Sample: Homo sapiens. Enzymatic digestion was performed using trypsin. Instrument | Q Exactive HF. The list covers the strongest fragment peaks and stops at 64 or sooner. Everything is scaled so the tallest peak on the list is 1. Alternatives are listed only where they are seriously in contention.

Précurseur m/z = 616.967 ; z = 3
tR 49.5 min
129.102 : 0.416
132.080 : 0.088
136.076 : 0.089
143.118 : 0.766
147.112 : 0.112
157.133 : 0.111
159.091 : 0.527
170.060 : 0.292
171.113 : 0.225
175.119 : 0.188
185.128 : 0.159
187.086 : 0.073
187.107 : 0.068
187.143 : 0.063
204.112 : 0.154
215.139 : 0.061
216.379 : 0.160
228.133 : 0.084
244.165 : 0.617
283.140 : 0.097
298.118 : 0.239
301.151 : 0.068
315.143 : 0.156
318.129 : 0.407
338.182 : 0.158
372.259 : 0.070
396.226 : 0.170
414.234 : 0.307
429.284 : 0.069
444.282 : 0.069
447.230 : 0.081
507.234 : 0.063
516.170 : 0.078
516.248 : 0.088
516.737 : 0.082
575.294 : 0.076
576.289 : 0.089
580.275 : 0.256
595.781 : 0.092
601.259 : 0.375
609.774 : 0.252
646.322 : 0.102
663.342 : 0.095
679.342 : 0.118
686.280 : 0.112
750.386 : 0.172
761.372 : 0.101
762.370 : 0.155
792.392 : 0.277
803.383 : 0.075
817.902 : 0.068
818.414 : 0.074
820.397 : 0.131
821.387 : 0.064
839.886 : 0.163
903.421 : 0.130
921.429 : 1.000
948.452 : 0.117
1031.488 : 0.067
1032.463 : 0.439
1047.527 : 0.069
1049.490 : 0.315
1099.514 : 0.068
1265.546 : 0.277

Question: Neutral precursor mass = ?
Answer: That works out to 1847.879 Da: (m/z − 1.00728) × 3.

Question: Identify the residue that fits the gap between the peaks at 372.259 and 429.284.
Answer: Delta = 57.025; match: glycine (G) (residue mass 57.021).

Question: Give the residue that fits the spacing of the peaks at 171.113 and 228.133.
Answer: The step is 57.020; glycine (G) has residue mass 57.021 and matches it.

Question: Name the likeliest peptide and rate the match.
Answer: AVGDKLPEC[Carbamidomethyl]EAVC[Trioxidation]GKPK (90%)

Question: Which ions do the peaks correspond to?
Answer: 147.11 is y1; 244.17 is y2; 372.26 is y3; 429.28 is y4; 580.28 is y5; 679.34 is y6; 750.39 is y7; 1265.55 is y11; 839.89 is y15^2+; 171.11 is b2; 228.13 is b3; 1099.51 is b10; 129.10 is y1-18; 143.12 is a2; 301.15 is int. GDK; 414.23 is int. GDKL; 516.17 is int. PEC[Carbamidomethyl]E; 686.28 is int. PEC[Carbamidomethyl]EAV

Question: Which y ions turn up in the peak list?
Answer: y1, y2, y3, y4, y5, y6, y7, y11 and y15.

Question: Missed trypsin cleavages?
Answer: The enzyme failed to cut after K5, giving a count of 1.

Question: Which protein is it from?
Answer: Haptoglobin (HP, P00738), residues 137 to 153; number of other genes with the same peptide: 1.

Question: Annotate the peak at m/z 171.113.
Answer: m/z 171.113 = b2; the first 2 residues (AV), charge 1+.